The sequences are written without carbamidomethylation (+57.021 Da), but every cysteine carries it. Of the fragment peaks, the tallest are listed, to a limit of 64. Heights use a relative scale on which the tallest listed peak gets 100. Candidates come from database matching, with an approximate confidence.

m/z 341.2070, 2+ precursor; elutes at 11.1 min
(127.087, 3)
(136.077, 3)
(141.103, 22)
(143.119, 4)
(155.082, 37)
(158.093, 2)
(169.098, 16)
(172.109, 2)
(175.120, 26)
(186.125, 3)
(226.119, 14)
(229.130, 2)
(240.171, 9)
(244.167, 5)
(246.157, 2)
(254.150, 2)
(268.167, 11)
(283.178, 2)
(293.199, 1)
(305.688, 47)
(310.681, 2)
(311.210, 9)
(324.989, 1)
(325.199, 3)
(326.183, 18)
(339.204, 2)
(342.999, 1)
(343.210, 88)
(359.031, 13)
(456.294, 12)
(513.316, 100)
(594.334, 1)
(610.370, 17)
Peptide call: AT[Dehydrated]ALPAR
Reliability: fairly high, 90%
Calculated mass: 680.3970 Da | Bonds covered: 6 of 6 | Protein: Pre-mRNA-splicing factor SYF1 (XAB2, Q9HCS7) | Taxon: Homo sapiens | Observed mass: 680.399 Da
Fragment annotation:
127.087 a2
141.103 PA-CO internal
155.082 b2
158.093 y1-NH3
169.098 PA internal
175.120 y1
226.119 b3
229.130 y2-NH3
246.157 y2
268.167 T[Dehydrated]AL internal
305.688 y6++
311.210 a4
325.199 y3-H2O
326.183 y3-NH3
339.204 b4
343.210 y3
456.294 y4
610.370 y6

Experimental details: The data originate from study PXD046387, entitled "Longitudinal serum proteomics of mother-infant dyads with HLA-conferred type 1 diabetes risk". Sample origin: Homo sapiens. Conditions of this sample: material: cord blood serum; clinical group: HLA-conferred type 1 diabetes risk; time: birth. Peptides were generated by digestion with trypsin. The fragmentation method was HCD, and the measurements were made on Q Exactive HF.